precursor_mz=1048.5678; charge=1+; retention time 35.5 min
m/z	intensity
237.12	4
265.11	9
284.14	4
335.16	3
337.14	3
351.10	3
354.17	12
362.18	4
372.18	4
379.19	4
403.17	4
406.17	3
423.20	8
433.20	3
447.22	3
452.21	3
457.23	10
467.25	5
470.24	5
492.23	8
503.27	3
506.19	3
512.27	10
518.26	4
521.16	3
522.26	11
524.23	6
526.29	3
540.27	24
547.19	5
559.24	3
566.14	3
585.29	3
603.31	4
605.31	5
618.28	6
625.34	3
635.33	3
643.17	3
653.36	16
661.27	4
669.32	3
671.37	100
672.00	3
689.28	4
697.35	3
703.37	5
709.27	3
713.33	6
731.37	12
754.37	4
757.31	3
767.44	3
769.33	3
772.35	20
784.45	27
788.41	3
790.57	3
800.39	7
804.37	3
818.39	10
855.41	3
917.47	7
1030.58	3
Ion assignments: 237.12 a2; 265.11 b2; 354.17 int. PAGQ; 372.18 int. GQSV; 503.27 y5; 540.27 int. PAGQSV; 585.29 b6-H2O; 603.31 b6; 653.36 y7-H2O; 671.37 y7; 703.37 a7; 713.33 b7-H2O; 731.37 b7; 767.44 y8-NH3; 784.45 y8; 800.39 b8-H2O; 818.39 b8; 917.47 b9; 1030.58 p-H2O
ID: TYLPAGQSVL
Confidence: 99%
Alternative assignments: none close
Modified residues: none; Calculated mass: 1047.5601 Da; Matched intensity: 56%; From protein: Prohibitin 1 (PHB1, P35232); Residues: 258-267; Protein's organism: Homo sapiens; Observed mass: 1047.561 Da; Order not shown by the fragments: T1-Y2, P4-A5

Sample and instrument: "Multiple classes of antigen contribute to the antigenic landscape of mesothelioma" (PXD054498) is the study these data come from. Taxonomy: Homo sapiens. There was no protease digestion in this experiment. The peptides were measured on Bruker Daltonics timsTOF series.